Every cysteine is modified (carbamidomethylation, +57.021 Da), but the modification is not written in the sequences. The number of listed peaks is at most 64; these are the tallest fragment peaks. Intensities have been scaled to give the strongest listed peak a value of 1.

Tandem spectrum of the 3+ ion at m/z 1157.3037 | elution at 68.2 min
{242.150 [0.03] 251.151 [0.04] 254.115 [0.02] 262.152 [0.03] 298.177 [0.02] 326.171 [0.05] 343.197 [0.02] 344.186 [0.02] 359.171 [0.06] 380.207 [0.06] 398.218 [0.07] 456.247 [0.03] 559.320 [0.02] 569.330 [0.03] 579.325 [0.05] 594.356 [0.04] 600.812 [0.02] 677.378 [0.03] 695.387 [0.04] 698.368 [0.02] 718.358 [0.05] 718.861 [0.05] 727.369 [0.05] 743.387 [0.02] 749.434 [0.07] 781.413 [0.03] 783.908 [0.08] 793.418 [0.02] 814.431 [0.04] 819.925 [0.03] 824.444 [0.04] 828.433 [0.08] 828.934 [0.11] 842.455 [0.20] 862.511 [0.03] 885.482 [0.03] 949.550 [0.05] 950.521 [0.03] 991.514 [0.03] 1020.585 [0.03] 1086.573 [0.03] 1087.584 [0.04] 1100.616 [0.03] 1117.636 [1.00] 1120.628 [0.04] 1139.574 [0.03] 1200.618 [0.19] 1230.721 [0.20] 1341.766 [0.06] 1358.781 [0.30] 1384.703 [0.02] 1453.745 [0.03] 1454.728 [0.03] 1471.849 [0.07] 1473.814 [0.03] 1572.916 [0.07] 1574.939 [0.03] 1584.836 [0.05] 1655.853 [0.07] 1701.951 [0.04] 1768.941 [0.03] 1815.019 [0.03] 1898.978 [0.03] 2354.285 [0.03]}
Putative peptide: HIFPVTFPFNPSSLALETIQIPASLGLGFISR, probability 99%
PTMs: none
Calculated monoisotopic mass: 3468.8809 Da
Intensity explained: 86%
Backbone bonds with an ion: 21 of 31
Source protein: Unconventional myosin-Va (MYO5A, Q9Y4I1)
Location: 1823-1854
Protein's organism: Homo sapiens
Observed mass: 3468.889 Da
Stretches of unproven order: H1-I2, P4-T6, P8-F9, P11-S12, S13-L14, G26-L27, G28-I30, S31-R32
Interpreted peaks: 262.152 y2+, 579.325 y5+, 749.434 y7+, 862.511 y8+, 949.550 y9+, 1020.585 y10+, 1117.636 y11+, 559.320 y11++, 1230.721 y12+, 1358.781 y13+, 1471.849 y14+, 1572.916 y15+, 1701.951 y16+, 1815.019 y17+, 251.151 b2+, 398.218 b3+, 695.387 b6+, 842.455 b7+, 1086.573 b9+, 1200.618 b10+, 600.812 b10++, 1384.703 b12+, 1584.836 b14+, 1655.853 b15+, 828.433 b15++, 1768.941 b16+, 1100.616 y11-NH3+, 1341.766 y13-NH3+, 380.207 b3-H2O+, 677.378 b6-H2O+, 824.444 b7-H2O+, 1453.745 b13-H2O+, 1454.728 b13-NH3+, 727.369 b13-H2O++, 783.908 b14-H2O++, 819.925 b15-NH3++, 991.514 b18-NH3++, 242.150 int. IQ, 298.177 int. PVT, 343.197 int. TIQ, 359.171 int. PFN, 456.247 int. PSSLA, 569.330 int. PSSLAL, 828.934 b15++ isotope, 1087.584 b9+ isotope

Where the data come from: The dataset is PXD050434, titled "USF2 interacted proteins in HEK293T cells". The material is from Homo sapiens. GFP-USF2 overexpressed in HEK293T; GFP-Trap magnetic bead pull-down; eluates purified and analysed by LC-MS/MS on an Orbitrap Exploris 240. Sample details: strain: HEK293T; material: cells; genotype: overexpression of GFP-USF2; treatment: GFP-Trap pull-down (bait GFP-USF2); extract: GFP-Trap eluate. Peptides were produced with trypsin as the protease. Instrument: Orbitrap Exploris 240 (fragmentation by HCD).